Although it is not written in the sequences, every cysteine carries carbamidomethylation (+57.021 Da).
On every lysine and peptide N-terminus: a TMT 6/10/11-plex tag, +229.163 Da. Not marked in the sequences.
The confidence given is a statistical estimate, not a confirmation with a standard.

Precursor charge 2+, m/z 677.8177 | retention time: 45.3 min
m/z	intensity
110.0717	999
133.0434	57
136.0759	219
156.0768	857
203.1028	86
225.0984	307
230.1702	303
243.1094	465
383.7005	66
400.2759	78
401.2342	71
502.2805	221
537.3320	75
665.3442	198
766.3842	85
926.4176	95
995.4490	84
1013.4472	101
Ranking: {"GNTYTCSVSH": "very strong, 99%"}
Monoisotopic mass: 1353.6186 Da; Mass error: +1.7 ppm; Bond coverage: 8 of 9; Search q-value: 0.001; Measured neutral mass: 1353.621 Da; Cleavage: one end was not made by the enzyme; Order not fixed by the main ion series: G1-N2
Peak identities: {"156.0768": "y1", "243.1094": "y2", "401.2342": "b2", "502.2805": "b3", "665.3442": "b4", "766.3842": "b5", "926.4176": "b6", "1013.4472": "b7", "225.0984": "y2-H2O", "995.4490": "b7-H2O", "110.0717": "H immonium", "133.0434": "C(cam) immonium", "136.0759": "Y immonium", "230.1702": "whole tag"}

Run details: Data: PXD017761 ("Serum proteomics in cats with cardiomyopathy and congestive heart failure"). Taxonomy: Felis catus. Peptides were produced with trypsin as the protease. Recorded on Q Exactive.